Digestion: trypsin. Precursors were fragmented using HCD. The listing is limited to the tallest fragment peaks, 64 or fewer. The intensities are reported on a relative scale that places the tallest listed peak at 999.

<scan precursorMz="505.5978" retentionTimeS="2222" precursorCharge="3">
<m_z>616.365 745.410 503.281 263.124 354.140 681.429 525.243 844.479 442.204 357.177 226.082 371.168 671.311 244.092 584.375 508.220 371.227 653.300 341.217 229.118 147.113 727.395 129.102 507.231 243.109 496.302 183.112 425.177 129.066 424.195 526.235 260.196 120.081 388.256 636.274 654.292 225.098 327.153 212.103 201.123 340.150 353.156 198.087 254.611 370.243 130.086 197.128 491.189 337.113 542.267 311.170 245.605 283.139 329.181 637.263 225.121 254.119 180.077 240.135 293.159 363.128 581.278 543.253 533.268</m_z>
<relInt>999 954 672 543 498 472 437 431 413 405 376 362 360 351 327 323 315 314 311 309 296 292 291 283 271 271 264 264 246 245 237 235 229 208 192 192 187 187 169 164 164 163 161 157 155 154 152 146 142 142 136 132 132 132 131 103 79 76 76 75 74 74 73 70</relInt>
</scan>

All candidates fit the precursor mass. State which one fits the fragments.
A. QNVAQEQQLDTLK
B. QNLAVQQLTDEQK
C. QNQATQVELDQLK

It is C, QNQATQVELDQLK.

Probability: 0.99
Peak assignments:
147.113 y1
260.196 y2
388.256 y3
503.281 y4
616.365 y5
745.410 y6
844.479 y7
243.109 b2
371.168 b3
442.204 b4
543.253 b5
671.311 b6
129.102 y1-18
130.086 y1-17
370.243 y3-18
371.227 y3-17
727.395 y6-18
225.098 b2-18
226.082 b2-17
353.156 b3-18
354.140 b3-17
424.195 b4-18
425.177 b4-17
525.243 b5-18
653.300 b6-18
201.123 int(VE-28)
229.118 int(VE)
244.092 int(DQ)
311.170 int(TQV-18)
329.181 int(TQV)
357.177 int(QVE)